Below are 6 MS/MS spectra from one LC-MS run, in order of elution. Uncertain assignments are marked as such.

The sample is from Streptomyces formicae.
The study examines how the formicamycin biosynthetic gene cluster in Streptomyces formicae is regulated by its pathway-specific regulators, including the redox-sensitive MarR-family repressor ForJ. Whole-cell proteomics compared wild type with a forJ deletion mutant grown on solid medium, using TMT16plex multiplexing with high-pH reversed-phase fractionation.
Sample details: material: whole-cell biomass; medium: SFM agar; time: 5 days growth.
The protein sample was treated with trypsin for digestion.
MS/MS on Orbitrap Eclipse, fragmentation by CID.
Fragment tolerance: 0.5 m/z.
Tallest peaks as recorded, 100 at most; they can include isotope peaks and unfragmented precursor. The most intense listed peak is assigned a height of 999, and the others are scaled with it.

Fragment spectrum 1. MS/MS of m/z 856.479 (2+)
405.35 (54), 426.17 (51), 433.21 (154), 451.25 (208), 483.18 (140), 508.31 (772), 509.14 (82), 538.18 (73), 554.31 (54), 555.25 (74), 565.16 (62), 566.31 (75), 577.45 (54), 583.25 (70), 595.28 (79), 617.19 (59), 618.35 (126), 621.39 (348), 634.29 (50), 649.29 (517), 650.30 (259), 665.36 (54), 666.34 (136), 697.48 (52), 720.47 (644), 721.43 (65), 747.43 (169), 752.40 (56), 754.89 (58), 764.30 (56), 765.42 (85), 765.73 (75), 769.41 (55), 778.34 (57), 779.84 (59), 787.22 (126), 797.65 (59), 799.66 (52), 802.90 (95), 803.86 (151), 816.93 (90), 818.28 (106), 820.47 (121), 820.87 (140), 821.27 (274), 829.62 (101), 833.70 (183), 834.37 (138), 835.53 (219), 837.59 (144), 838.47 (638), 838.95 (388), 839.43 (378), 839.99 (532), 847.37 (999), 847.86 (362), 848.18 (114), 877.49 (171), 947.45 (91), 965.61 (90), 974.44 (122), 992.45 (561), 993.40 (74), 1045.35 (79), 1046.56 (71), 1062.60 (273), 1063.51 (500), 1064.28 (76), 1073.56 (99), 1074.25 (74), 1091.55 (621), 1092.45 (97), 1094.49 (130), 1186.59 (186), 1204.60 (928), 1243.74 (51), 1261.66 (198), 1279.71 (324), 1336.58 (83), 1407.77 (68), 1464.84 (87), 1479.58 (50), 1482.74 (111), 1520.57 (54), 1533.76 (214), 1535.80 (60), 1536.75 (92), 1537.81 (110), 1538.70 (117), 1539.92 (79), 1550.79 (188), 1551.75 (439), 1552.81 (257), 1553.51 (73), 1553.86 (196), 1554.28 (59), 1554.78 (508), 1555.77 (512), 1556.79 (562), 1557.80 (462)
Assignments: 433.21 y1-H2O; 451.25 y1; 483.18 y7++; 508.31 y2; 509.14 y2 isotope; 577.45 y3-H2O; 595.28 y3; 649.29 b4; 650.30 b4 isotope; 666.34 y4; 747.43 y5-H2O; 765.42 y5; 847.37 parent-H2O++; 847.86 parent-NH3++; 877.49 y6-NH3; 947.45 y7-H2O; 965.61 y7; 1062.60 y8
Rank 1: (tmtpro)-ATGDPAEVASGK(tmtpro) as its M+1 isotope
Match confidence: 70%
Also possible: none found

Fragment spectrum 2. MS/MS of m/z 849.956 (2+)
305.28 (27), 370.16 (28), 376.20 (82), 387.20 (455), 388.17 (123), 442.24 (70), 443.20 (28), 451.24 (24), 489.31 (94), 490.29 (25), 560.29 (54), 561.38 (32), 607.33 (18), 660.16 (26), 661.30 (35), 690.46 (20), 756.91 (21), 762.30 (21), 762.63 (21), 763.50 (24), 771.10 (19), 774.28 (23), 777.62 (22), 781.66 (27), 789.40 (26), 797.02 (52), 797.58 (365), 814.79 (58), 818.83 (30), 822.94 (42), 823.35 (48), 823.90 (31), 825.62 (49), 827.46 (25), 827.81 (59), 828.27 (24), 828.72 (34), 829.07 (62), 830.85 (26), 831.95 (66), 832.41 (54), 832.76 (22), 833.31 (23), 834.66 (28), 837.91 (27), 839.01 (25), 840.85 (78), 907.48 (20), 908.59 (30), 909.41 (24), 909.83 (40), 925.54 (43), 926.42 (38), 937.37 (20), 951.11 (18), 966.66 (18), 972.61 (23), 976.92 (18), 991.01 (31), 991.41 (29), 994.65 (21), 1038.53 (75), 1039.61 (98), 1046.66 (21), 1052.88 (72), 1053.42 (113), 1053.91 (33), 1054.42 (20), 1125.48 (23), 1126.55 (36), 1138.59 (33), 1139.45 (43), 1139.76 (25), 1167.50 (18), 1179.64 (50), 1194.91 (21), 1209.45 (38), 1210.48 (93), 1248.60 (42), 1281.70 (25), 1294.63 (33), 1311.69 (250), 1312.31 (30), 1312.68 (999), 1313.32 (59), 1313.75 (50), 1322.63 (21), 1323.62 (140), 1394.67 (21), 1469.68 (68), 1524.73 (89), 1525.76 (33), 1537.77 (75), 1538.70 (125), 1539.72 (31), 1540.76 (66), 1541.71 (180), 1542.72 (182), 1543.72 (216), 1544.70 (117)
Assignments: 370.16 y3-NH3; 376.20 b1; 387.20 y3; 388.17 y3 isotope; 489.31 b2; 490.29 b2 isotope; 560.29 b3; 661.30 b4; 907.48 b6-H2O; 925.54 b6; 1038.53 b7; 1138.59 y10; 1209.45 y11; 1311.69 b10; 1322.63 y12
Rank 1: (tmtpro)-ALATTYLSADPDR as its M+1 isotope
Match confidence: 99%
Also possible: none found
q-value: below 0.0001

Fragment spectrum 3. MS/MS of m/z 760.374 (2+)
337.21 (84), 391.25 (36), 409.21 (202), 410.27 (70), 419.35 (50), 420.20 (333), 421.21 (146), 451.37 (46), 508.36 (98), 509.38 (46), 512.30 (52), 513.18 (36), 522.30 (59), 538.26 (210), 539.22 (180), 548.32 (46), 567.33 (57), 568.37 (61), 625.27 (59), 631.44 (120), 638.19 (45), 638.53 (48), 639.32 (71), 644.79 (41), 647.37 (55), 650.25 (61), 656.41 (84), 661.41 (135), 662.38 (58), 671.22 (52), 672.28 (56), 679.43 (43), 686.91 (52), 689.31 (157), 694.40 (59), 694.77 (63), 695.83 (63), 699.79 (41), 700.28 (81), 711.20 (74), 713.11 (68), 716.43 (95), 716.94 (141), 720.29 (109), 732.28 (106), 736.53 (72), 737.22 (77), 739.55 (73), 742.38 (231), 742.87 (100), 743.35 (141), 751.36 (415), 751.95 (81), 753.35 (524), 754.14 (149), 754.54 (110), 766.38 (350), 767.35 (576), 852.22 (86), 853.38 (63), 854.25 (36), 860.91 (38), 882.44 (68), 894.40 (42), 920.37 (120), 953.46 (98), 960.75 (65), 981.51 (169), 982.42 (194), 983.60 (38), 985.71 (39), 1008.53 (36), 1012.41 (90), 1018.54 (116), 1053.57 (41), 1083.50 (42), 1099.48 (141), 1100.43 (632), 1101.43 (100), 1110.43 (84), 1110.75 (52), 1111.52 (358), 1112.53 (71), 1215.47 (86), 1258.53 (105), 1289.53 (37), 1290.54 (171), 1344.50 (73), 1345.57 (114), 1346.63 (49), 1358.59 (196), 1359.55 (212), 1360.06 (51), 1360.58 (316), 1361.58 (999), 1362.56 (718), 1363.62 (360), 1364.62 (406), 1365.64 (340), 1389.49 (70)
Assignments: 391.25 y3-H2O; 409.21 y3; 410.27 y3 isotope; 420.20 b1; 538.26 y4; 567.33 b2; 650.25 y5-NH3; 753.35 b4; 766.38 y6; 953.46 a6; 981.51 b6; 1099.48 y9; 1110.43 b7; 1344.50 b9
Rank 1: (tmtpro)-DFADVEEFSR as its M+1 isotope
Match confidence: 99%
Also possible: none found
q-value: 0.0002

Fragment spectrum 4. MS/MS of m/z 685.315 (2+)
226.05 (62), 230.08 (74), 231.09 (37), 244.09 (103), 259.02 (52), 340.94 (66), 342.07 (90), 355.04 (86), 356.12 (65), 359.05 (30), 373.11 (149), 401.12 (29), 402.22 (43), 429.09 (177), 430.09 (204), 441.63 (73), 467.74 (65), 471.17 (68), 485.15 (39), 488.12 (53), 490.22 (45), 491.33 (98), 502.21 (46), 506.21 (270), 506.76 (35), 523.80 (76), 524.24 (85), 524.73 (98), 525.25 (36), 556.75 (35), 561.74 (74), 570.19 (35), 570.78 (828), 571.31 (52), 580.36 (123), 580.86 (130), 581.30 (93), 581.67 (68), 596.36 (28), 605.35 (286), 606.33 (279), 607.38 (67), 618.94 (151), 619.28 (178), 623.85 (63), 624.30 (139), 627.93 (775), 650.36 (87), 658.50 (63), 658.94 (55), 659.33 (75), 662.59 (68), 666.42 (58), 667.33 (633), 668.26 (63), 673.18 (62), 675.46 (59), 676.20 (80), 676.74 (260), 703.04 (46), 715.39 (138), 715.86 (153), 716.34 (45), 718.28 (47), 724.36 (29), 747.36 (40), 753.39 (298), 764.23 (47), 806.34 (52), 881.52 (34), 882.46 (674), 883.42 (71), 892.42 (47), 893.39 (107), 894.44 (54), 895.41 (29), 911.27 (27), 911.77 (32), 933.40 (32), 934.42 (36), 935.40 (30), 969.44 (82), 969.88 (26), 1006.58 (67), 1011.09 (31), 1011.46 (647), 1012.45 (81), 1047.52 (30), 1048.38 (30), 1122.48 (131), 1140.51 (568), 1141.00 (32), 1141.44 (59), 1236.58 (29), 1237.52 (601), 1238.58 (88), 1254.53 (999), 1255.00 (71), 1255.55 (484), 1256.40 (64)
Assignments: 230.08 y2; 342.07 y3-NH3; 359.05 y3; 471.17 y4-NH3; 488.12 y4; 491.33 b1; 606.33 b2; 607.38 b2 isotope; 747.36 y6-NH3; 753.39 b3; 764.23 y6; 882.46 b4; 883.42 b4 isotope; 1011.46 b5; 1012.45 b5 isotope; 1122.48 b6-H2O; 1140.51 b6; 1236.58 b7-H2O; 1237.52 b7-NH3; 1238.58 b7-NH3 isotope; 1254.53 b7
Rank 1: (tmtpro)-WDFEEENP
Match confidence: 99%
Also possible: none found
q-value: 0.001

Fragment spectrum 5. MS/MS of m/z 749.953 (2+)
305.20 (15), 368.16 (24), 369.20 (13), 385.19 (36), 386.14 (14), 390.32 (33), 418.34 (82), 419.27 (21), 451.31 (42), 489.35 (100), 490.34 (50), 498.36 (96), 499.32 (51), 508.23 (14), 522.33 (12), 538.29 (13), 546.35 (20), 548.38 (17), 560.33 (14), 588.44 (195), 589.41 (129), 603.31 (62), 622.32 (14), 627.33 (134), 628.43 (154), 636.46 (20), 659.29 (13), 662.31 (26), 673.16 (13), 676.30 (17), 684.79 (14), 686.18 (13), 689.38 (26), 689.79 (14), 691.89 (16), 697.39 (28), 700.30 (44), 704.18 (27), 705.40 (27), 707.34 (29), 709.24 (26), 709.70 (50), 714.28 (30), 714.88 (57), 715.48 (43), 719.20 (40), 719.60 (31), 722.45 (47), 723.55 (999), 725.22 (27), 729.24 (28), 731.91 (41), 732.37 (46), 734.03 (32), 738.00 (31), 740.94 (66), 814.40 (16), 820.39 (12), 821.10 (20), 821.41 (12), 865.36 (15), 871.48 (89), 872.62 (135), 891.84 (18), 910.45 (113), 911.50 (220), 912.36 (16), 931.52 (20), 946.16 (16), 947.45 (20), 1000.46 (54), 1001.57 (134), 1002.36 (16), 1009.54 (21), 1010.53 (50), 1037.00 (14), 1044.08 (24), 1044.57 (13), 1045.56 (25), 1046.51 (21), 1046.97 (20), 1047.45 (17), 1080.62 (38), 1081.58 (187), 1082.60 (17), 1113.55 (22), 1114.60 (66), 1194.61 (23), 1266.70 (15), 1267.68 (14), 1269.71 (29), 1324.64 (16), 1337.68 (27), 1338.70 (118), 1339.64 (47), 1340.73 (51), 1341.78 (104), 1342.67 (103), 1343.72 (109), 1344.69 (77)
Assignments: 368.16 y3-NH3; 385.19 y3; 390.32 a1; 418.34 b1; 419.27 b1 isotope; 489.35 b2; 498.36 y4; 588.44 b3; 627.33 y5; 871.48 b6; 910.45 y8; 1000.46 b7; 1009.54 y9; 1080.62 y10; 1113.55 b8
Rank 1: (tmtpro)-LAVPADEIPLR as its M+1 isotope
Match confidence: 99%
Also possible: none found
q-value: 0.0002

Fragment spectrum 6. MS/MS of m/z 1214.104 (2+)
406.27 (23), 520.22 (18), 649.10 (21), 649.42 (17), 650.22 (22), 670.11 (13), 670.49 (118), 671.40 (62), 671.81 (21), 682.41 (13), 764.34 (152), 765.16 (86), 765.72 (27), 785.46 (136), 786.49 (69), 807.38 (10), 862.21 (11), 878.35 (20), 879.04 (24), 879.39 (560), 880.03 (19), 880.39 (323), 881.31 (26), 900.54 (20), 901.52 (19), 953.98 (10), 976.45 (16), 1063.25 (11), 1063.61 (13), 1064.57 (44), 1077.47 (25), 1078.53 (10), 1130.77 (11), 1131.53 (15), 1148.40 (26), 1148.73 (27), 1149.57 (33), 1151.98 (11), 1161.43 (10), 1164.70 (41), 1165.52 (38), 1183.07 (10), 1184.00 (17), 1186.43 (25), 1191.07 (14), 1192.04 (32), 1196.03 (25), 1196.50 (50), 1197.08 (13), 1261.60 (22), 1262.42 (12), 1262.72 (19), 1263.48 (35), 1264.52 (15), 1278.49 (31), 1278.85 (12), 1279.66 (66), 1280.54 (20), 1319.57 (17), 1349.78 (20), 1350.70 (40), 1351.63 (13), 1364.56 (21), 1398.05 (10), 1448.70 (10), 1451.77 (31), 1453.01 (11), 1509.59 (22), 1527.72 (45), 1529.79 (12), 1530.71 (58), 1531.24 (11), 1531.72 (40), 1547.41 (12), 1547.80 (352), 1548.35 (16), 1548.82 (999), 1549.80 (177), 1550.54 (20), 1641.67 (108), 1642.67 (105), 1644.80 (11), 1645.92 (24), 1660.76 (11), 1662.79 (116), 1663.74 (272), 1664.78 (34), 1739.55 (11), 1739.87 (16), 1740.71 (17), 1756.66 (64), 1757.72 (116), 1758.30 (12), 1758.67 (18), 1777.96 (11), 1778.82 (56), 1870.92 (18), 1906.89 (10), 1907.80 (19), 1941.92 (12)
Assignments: 406.27 b1; 670.49 y6; 671.40 y6 isotope; 764.34 b4; 765.16 b4 isotope; 785.46 y7; 786.49 y7 isotope; 879.39 b5; 900.54 y8; 1077.47 b7; 1078.53 b7 isotope; 1148.40 b8; 1164.70 y10; 1165.52 y10 isotope; 1261.60 y11-H2O; 1262.42 y11-H2O isotope; 1263.48 b9; 1264.52 b9 isotope; 1279.66 y11; 1280.54 y11 isotope; 1350.70 y12; 1351.63 y12 isotope; 1364.56 b10; 1451.77 y13; 1509.59 b11-H2O; 1527.72 b11; 1530.71 y14-H2O; 1548.82 y14; 1549.80 y14 isotope; 1645.92 y15-H2O; 1663.74 y15; 1664.78 y15 isotope; 1757.72 b13; 1778.82 y16
Rank 1: (tmtpro)-TNEDDPTAN(deam)TYDDLAVLVR
Match confidence: 90%
Also possible: none found